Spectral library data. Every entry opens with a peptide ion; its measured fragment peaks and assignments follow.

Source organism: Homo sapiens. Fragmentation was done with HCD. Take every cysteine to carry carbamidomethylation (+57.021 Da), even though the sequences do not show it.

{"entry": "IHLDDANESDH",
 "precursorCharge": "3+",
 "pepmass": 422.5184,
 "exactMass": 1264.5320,
 "mass_to_charge": [110.072,120.081,123.296,124.642,129.103,136.076,147.114,156.077,166.061,171.151,185.165,208.065,226.083,232.004,234.124,235.088,240.135,251.151,253.093,253.141,262.593,271.105,274.591,283.105,284.087,295.667,297.648,305.990,310.165,310.659,319.169,355.775,358.137,364.235,385.522,397.873,397.916,398.832,399.501,405.172,405.506,416.515,469.169,479.265,481.207,487.179,492.611,544.301,552.237,566.190,584.199,594.289,594.375,601.218,602.229,607.640,638.349,665.327,779.377,798.476,896.173,1087.476],
 "h": [30,3,3,3,11,22,4,48,7,4,5,47,6,4,7,9,7,58,5,6,5,31,6,7,8,5,5,5,28,9,24,4,58,7,6,6,6,7,9,6,6,7,22,11,7,42,10,6,6,31,49,100,8,35,6,5,5,48,8,5,6,6],
 "annotation": ["Imm-H","","","","","","","y1","","","","","","","","y4-18^2","b4^2","b2","y2-18","","","y2","","","","","b5^2","","","","","","y3","b3","","","","","","","","prec-18^3","y4-18","b4","internal-HLDD","y4","","","","","y5-17","b5","","y5","","","","b6","b7","","",""]}
ID confidence: 99%

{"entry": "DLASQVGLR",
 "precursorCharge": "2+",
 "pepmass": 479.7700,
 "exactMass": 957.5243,
 "mass_to_charge": [129.103,141.103,145.098,156.102,158.093,159.077,171.150,175.119,183.113,184.097,199.145,201.124,216.099,229.119,244.166,269.125,277.675,282.144,287.135,288.203,300.156,314.172,315.171,321.682,328.196,329.195,335.207,345.225,356.709,386.204,387.190,401.217,418.245,427.268,444.294,454.303,454.973,511.325,531.328,555.331,559.322,572.353,598.359,641.376,642.364,644.410,646.353,659.385,674.350,686.347,712.408,727.413,730.422,745.433,759.441,773.419,844.497,853.486,872.488],
 "h": [1,3,2,2,2,2,9,8,6,2,4,100,3,45,1,1,2,1,2,2,8,4,1,1,2,2,2,17,3,1,2,3,1,2,16,2,2,3,3,3,2,14,5,1,2,4,1,52,8,3,6,5,80,1,8,2,1,2,3],
 "annotation": ["","","","","y1-17","internal-AS","","y1","","","","a2","internal-SQ","b2","","internal-ASQ-18","","b3-18","internal-ASQ","y2","b3","","","y6-17^2","y3-17","","","y3","y7-18^2","internal-ASQV","b4","","","y4-17","y4","","","","","y5-17","","y5","","y6-18","y6-17","","","y6","","","y7-18","","y7","","","","","",""]}
ID confidence: 99%